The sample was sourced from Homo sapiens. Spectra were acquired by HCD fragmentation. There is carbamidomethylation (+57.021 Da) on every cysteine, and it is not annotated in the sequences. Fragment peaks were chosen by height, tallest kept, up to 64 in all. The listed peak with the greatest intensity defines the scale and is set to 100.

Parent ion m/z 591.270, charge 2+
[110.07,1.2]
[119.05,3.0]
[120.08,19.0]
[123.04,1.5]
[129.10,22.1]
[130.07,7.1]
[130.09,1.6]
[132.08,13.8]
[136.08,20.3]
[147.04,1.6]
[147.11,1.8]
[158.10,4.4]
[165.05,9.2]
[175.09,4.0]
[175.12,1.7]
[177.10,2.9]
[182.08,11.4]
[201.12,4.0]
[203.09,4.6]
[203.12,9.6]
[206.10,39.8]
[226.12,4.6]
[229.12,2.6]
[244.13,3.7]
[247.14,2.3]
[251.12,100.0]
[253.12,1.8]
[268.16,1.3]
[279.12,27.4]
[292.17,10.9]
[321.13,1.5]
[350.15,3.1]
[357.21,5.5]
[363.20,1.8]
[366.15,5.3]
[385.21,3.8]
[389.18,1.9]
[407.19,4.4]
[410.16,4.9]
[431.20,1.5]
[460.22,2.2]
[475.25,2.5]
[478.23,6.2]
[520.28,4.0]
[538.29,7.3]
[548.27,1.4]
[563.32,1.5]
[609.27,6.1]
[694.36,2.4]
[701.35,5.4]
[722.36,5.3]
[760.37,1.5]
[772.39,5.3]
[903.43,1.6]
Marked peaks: 182.08 -> y1 | 538.29 -> y4 | 701.35 -> y5 | 772.39 -> y6 | 903.43 -> y7 | 279.12 -> b2 | 410.16 -> b3 | 520.28 -> y4-18 | 251.12 -> a2 | 175.09 -> MA-28 internal | 201.12 -> DL-28 internal | 203.09 -> MA internal | 229.12 -> DL internal | 244.13 -> KD internal | 292.17 -> YK internal | 350.15 -> FMA internal | 357.21 -> KDL internal | 363.20 -> AYK internal | 366.15 -> MAY internal | 407.19 -> YKD internal | 478.23 -> AYKD internal | 120.08 -> imm F | 136.08 -> imm Y
Candidates, best first:
1. MFMAYKDLY [98%]
Bond coverage: 5 of 8